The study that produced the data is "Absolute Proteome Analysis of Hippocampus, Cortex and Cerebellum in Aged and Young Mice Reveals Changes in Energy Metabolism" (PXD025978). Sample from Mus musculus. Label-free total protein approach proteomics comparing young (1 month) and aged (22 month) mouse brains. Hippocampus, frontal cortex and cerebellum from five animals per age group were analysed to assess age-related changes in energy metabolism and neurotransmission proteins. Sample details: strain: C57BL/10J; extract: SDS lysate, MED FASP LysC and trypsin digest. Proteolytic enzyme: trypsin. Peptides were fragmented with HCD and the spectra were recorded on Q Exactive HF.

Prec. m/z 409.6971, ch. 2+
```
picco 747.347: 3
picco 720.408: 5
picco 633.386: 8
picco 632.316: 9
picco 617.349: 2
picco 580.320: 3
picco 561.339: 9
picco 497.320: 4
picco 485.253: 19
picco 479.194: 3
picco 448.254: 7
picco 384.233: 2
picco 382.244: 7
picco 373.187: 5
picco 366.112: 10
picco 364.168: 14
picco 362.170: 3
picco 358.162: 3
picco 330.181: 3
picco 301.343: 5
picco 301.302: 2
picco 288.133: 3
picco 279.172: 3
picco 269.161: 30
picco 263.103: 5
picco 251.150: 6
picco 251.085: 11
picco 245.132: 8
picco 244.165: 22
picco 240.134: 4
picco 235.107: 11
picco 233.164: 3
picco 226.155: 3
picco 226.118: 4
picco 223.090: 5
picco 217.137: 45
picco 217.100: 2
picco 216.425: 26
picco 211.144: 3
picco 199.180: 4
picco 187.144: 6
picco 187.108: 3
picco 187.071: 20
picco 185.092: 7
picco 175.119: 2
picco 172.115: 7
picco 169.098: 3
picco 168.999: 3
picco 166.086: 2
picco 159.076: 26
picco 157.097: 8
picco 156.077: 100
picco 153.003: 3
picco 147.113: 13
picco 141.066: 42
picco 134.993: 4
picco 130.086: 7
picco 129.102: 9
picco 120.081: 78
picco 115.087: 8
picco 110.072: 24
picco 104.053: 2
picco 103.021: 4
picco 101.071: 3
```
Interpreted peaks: {"110.072": "Imm-H", "120.081": "Imm-F", "156.077": "y1+", "159.076": "a2+", "187.071": "b2+", "217.100": "int CI", "223.090": "int FC-CO", "235.107": "int DF-CO", "251.085": "int FC", "251.150": "y2-H2O+", "263.103": "int DF", "269.161": "y2+", "364.168": "int FCI", "366.112": "int DFC", "382.244": "y3+", "479.194": "int DFCI", "485.253": "y4+", "632.316": "y5+", "747.347": "y6+"}
Candidate: ADFCIIH
P(correct): 99%
Other candidates: none close
Modifications: none
Chemical formula: C37H55N9O10S
Calculated mass: 817.3793 Da
Matched intensity: 54%
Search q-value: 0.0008
Termini: one end was not made by the enzyme